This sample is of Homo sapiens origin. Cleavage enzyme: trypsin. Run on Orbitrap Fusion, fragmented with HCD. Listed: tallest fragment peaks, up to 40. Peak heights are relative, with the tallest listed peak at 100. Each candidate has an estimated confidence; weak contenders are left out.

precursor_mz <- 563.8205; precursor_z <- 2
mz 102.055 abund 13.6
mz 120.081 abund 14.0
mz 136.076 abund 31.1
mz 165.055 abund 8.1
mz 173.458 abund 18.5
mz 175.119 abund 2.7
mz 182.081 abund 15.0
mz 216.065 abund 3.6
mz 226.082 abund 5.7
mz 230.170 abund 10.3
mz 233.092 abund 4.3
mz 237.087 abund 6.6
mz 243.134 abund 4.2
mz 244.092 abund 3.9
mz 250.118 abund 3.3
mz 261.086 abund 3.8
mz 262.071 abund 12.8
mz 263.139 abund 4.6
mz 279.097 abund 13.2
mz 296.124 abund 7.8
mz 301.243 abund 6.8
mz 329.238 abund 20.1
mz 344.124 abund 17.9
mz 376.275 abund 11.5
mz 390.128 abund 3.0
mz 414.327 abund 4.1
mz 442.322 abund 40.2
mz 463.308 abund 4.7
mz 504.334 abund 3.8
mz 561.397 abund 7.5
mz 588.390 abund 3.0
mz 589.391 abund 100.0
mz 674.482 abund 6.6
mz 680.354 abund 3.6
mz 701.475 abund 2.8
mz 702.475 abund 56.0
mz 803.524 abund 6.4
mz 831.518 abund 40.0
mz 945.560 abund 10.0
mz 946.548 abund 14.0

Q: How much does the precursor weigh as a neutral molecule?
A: Neutral mass: 1125.626 Da; formula: (m/z − 1.00728) × 2.

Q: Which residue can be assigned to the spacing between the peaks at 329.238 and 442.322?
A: They sit 113.084 apart, and that matches leucine or isoleucine (L/I) (residue mass 113.084).

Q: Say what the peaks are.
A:
182.08 → y1
296.12 → y2
329.24 → b1
442.32 → b2
589.39 → b3
702.48 → b4
831.52 → b5
945.56 → b6
279.10 → y2-NH3
301.24 → a1
414.33 → a2
561.40 → a3
674.48 → a4
803.52 → a5
226.08 → internal EN-H2O
243.13 → internal LE
244.09 → internal EN
102.06 → E immonium
120.08 → F immonium
136.08 → Y immonium
230.17 → cleaved tag

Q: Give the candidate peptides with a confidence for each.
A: [TMT6plex]-VIFLENY (confidence 99%)

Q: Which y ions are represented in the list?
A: y1 and y2.

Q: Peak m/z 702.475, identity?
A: What appears at m/z 702.475 is b4, namely the first 4 residues (VIFL), charge 1+.

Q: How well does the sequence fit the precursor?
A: Calculated m/z 563.8209 implies an error of -0.8 ppm.